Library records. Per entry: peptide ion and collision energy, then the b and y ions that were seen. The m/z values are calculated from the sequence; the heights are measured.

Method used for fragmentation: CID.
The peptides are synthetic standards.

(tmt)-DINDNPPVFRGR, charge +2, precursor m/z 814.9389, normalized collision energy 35
345.1971   7 b1
414.7456   2 y7^2
458.2812   2 b2
471.7670   14 y8^2
535.3099   1 y4
572.3242   3 b3
634.3784   4 y5
642.8440   79 y11^2
687.3511   100 b4
699.3724   2 b10^2
727.8831   3 b11^2
731.4311   2 y6
828.4839   10 y7
942.5268   63 y8
1057.5537   2 y9
1094.5680   1 b8
1284.6808   5 y11
1397.7374   2 b10
1454.7589   3 b11

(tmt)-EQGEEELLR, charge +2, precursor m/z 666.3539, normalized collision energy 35
288.2030   3 y2
359.2128   23 b1
401.2871   38 y3
487.2714   20 b2
530.3297   44 y4
544.2928   15 b3
659.3723   21 y5
673.3354   31 b4
788.4149   5 y6
802.3781   56 b5
845.4363   30 y7
931.4206   100 b6
973.4949   26 y8
1044.5046   61 b7
1157.5887   41 b8

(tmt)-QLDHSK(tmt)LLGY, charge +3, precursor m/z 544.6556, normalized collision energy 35
239.1026   1 y2
352.1867   1 y3
362.2030   13 b4^2
405.7190   9 b5^2
465.2708   100 y4
471.3128   3 b2
523.8134   8 y7^2
584.3480   17 b6^2
586.3398   15 b3
637.8690   4 y9^2
640.8900   12 b7^2
697.4320   3 b8^2
723.3987   3 b4
725.9427   4 b9^2
822.5287   3 y5
909.5607   5 y6